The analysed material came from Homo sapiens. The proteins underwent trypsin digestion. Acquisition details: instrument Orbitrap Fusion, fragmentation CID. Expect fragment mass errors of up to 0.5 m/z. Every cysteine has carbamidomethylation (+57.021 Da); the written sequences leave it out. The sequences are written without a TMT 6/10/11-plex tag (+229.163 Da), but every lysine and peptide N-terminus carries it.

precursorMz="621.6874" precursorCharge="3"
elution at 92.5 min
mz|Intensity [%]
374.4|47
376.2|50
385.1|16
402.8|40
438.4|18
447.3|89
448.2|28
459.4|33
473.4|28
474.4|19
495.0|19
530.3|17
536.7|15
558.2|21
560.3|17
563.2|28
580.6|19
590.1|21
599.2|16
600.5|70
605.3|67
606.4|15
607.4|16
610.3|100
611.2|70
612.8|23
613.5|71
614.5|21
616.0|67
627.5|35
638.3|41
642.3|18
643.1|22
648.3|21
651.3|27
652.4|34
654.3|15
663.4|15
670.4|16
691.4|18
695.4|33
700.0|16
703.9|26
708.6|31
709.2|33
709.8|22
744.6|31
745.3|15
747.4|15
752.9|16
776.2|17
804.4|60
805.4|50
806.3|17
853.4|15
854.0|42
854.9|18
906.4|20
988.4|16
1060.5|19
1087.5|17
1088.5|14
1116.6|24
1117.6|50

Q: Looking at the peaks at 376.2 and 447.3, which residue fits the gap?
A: The residue matching the gap of 71.1 is alanine (A), residue mass 71.0.

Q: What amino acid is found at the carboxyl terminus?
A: Lysine (K)

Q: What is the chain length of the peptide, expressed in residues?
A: 13 residues in total.

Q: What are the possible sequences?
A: FADQLIAAGHYAK
Match confidence: confident

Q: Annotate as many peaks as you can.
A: 376.2 is y1 +K, 447.3 is y2 +A, 610.3 is y3 +Y, 747.4 is y4 +H, 438.4 is y6++ +AG, 651.3 is y10++, 708.6 is y11++ +D, 563.2 is b3 +FAD, 691.4 is b4 +Q, 459.4 is b6++ +LI, 988.4 is b7 +A, 495.0 is b7++, 1116.6 is b9 +AG, 627.5 is b10++ +H, 709.2 is b11++ +Y, 744.6 is b12++ +A, 402.8 is y5++ or b5++, 530.3 is y8++ or b8++, 804.4 is y5 or b5

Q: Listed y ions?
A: y1, y2, y3, y4, y6, y10 and y11.

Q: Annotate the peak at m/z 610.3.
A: m/z 610.3 is due to y3, that is, the last 3 residues (YAK), charge 1+.